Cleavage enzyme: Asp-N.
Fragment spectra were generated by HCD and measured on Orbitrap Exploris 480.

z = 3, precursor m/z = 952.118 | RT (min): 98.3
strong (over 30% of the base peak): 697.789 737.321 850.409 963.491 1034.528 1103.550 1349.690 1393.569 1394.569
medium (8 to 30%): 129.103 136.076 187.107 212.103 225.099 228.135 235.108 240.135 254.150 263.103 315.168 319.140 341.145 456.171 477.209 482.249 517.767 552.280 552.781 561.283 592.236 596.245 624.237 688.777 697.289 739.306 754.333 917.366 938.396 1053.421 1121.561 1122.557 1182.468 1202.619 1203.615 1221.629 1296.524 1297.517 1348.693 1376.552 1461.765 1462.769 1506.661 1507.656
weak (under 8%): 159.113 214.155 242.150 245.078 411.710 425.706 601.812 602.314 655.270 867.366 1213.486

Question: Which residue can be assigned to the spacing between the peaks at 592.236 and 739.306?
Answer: The difference is 147.070, which corresponds to phenylalanine (F), residue mass 147.068.

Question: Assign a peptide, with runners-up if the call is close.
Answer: DEQNHLLIASVQLPNEDAQFDASHY, 99%

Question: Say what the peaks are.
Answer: 136.076 = immonium Y, 159.113 = internal SV-CO, 187.107 = internal SV, 212.103 = internal PN, 214.155 = internal QL-CO, 225.099 = internal SH, 228.135 = internal VQ, 235.108 = internal FD-CO, 242.150 = internal QL, 245.078 = b(2), 263.103 = internal FD, 315.168 = internal SVQ, 319.140 = y(2), 341.145 = internal PNE, 425.706 = b(7)++, 456.171 = internal PNED, 477.209 = y(4), 482.249 = b(8)++, 517.767 = b(9)++, 552.280 = b(10)-H2O++, 561.283 = b(10)++, 592.236 = y(5), 596.245 = a(5), 601.812 = b(11)-H2O++, 602.314 = b(11)-H2O++ isotope, 624.237 = b(5), 655.270 = internal PNEDAQ, 688.777 = y(12)-NH3++, 697.289 = y(12)++, 697.789 = y(12)++ isotope, 737.321 = b(6), 739.306 = y(6), 850.409 = b(7), 867.366 = y(7), 938.396 = y(8), 963.491 = b(8), 1034.528 = b(9), 1053.421 = y(9), 1103.550 = b(10)-H2O, 1121.561 = b(10), 1122.557 = b(10) isotope, 1182.468 = y(10), 1202.619 = b(11)-H2O, 1203.615 = b(11)-NH3, 1296.524 = y(11), 1297.517 = y(11) isotope, 1348.693 = b(12), 1376.552 = y(12)-NH3, 1393.569 = y(12), 1394.569 = y(12) isotope, 1461.765 = b(13), 1462.769 = b(13) isotope, 1506.661 = y(13), 1507.656 = y(13) isotope

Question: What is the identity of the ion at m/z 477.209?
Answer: m/z 477.209 corresponds to y(4), i.e. the last 4 residues (ASHY), charge 1+.

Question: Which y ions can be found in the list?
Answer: y2, y4, y5, y6, y7, y8, y9, y10, y11, y12 and y13.